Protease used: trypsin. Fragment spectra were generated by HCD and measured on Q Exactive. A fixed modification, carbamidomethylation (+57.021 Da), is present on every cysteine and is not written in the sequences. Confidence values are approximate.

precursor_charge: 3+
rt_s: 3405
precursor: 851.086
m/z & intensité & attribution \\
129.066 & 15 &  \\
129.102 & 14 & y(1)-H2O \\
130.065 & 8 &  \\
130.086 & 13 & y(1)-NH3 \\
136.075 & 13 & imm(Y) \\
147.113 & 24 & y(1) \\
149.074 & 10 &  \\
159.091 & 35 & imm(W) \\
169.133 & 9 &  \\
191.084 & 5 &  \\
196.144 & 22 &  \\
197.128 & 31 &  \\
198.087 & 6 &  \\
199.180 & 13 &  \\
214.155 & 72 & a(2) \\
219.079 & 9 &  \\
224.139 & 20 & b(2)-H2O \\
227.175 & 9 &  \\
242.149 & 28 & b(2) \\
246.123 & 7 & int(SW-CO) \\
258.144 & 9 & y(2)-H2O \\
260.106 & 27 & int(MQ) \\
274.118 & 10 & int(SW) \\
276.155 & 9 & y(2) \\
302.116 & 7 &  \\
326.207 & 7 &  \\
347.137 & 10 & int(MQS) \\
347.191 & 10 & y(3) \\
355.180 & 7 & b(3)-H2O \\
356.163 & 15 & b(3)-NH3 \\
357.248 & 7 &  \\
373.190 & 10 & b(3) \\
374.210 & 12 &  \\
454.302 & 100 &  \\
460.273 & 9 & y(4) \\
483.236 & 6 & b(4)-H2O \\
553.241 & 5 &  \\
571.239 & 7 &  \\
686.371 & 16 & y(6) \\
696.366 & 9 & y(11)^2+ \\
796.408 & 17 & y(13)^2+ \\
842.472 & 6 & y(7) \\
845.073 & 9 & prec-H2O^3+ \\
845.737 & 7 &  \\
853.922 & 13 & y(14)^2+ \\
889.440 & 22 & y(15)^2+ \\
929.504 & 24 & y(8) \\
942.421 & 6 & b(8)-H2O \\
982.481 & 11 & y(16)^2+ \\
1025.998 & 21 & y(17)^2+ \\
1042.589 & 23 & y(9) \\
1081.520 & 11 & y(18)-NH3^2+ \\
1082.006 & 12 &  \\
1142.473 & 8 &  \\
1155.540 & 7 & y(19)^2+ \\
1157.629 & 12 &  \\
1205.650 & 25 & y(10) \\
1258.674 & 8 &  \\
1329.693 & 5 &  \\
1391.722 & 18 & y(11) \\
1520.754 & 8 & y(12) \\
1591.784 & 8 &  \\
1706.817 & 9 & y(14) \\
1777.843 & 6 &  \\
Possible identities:
#1 QIMQSWADAEWYLSRPELAEK	confident
PTMs: none; Elemental formula: C115H171N29O35S; Precursor neutral mass: 2550.236 Da; Order taken from the database: Q1-I2, P16-E17